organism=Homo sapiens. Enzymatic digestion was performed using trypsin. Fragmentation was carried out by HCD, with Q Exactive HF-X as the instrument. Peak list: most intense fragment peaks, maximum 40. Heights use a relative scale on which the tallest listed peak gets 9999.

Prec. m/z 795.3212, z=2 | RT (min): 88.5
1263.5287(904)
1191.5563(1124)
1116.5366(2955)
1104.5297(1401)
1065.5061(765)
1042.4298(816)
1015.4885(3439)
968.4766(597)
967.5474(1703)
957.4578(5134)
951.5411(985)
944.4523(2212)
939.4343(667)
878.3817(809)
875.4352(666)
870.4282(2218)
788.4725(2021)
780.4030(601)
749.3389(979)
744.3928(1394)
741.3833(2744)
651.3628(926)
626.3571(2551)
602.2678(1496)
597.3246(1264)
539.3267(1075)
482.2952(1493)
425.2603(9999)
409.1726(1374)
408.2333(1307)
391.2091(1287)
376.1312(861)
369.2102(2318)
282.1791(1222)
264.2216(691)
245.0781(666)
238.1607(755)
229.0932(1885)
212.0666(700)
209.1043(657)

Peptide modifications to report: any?
Yes, record oxidation on M3, phosphorylation on S6 and a SILAC label on K13.

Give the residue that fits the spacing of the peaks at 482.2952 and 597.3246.
For a gap of 115.0294, the match is aspartate (D), with residue mass 115.0269.

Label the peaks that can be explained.
* 282.1791 = y2
* 369.2102 = y3
* 482.2952 = y4
* 597.3246 = y5
* 744.3928 = y6
* 875.4352 = y7
* 1042.4298 = y8
* 229.0932 = b2
* 376.1312 = b3
* 944.4523 = y8-98
* 1015.4885 = y9-98
* 1116.5366 = y10-98
* 212.0666 = b2-17

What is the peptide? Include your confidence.
NNM[Oxidation]TAS[Phospho]MFDLSMK[Label:2H(4)]
Certainty: very high, 99%

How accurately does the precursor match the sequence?
From the calculated m/z, 795.3210, an error of +0.2 ppm follows.